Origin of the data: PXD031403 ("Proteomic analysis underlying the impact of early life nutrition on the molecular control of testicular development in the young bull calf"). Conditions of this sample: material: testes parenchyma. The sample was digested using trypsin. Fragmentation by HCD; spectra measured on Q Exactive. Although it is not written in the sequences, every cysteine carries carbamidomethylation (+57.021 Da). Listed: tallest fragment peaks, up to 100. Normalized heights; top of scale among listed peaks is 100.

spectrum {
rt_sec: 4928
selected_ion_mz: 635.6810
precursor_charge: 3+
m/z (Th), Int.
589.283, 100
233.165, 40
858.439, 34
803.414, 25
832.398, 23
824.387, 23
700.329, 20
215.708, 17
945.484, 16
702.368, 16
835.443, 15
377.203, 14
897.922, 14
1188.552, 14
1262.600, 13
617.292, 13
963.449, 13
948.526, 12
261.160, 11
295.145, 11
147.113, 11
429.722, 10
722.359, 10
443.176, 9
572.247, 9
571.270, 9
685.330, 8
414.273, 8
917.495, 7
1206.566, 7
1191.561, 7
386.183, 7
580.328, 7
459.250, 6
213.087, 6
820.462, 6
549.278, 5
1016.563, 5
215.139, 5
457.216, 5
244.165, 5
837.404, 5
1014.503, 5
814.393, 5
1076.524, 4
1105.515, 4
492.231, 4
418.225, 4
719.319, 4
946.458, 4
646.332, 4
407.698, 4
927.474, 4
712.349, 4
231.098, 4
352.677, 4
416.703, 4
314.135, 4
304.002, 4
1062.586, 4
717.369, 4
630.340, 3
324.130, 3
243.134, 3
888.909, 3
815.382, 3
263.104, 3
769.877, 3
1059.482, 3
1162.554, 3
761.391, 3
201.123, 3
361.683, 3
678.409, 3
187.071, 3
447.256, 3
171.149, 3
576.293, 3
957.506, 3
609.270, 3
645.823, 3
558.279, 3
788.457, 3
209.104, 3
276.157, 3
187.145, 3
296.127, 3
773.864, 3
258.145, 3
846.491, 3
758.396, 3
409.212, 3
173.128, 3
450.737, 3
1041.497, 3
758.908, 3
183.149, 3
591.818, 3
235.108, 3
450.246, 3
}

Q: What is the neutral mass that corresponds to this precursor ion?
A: 1904.021 Da, calculated as (m/z − 1.00728) × 3.

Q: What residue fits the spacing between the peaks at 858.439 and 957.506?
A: For a gap of 99.067, the match is valine (V), with residue mass 99.068.

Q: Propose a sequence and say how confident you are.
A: HQQQSILLVPMDTPGIK
Probability correct: 99%

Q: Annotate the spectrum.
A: 147.113 y1, 352.677 b6-H2O 2+, 361.683 b6 2+, 414.273 y4, 418.225 b7 2+, 429.722 y8 2+, 609.270 b5, 630.340 y6, 722.359 b6, 761.391 y7, 820.462 y15 2+, 835.443 b7, 858.439 y8, 948.526 b8, 957.506 y9
Likely interfering peptide: LFTFHADICTLPDTEK/3 at m/z 636.65, with 261.160 b2, 276.157 y2, 377.203 y3, 492.231 y4, 589.283 y5, 646.332 b5, 702.368 y6, 717.369 b6, 803.414 y7, 832.398 b7, 945.484 b8, 963.449 y8, 1076.524 y9, 1105.515 b9, 1191.561 y10, 1206.566 b10, 1262.600 y11